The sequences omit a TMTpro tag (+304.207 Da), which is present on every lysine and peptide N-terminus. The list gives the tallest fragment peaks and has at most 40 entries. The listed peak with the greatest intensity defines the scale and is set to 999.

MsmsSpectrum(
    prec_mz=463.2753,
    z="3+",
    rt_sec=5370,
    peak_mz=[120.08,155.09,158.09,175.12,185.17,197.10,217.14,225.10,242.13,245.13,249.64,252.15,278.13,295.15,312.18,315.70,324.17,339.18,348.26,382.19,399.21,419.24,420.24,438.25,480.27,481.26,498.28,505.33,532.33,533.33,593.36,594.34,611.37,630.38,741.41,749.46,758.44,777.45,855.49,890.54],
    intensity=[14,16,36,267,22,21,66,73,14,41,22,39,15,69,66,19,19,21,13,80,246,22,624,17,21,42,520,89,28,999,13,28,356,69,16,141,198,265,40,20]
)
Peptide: DLPFIVSHR
Certainty: 99%
Alternatives: none
Modifications: only the fixed ones
Mass error: +6.9 ppm
Share of listed intensity explained: 96%
Bonds covered: 8 of 8
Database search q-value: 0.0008
Protein: Tripeptidyl-peptidase 2 (Tpp2, Q64514)
Location: 905-913
Organism: Mus musculus
Measured neutral mass: 1386.804 Da
Peak assignments: 120.08 [Imm-F] | 158.09 [y1-NH3] | 175.12 [y1] | 197.10 [internal SH-CO] | 217.14 [internal PF-CO] | 225.10 [internal SH] | 245.13 [internal PF] | 249.64 [y4(2+)] | 295.15 [y2-NH3] | 312.18 [y2] | 324.17 [internal VSH] | 382.19 [y3-NH3] | 399.21 [y3] | 419.24 [y7-H2O(2+)] | 420.24 [b1] | 480.27 [y4-H2O] | 481.26 [y4-NH3] | 498.28 [y4] | 505.33 [a2] | 533.33 [b2] | 593.36 [y5-H2O] | 594.34 [y5-NH3] | 611.37 [y5] | 630.38 [b3] | 741.41 [y6-NH3] | 749.46 [a4] | 758.44 [y6] | 777.45 [b4] | 855.49 [y7] | 890.54 [b5]

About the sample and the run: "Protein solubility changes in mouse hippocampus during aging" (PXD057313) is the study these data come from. Sampled organism(s): Mus musculus. The study examines how protein solubility changes in the mouse hippocampus during aging, profiling soluble and insoluble protein fractions. Samples from different ages and fractions were labelled with 18-plex TMT, pooled, and fractionated by basic pH reverse phase chromatography, so each run holds all conditions. Hippocampal tissue fractions run on short gels, in-gel trypsin digestion, TMT18-plex labelling, pooled, basic pH RP fractionation, nano C18 90 min gradient LC-MS/MS on Orbitrap Exploris 480, data-dependent HCD. Sample details: run type: fraction series; material: hippocampus; fraction: 9. The protease used was trypsin. Spectra were acquired by HCD fragmentation; the instrument was Orbitrap Exploris 480.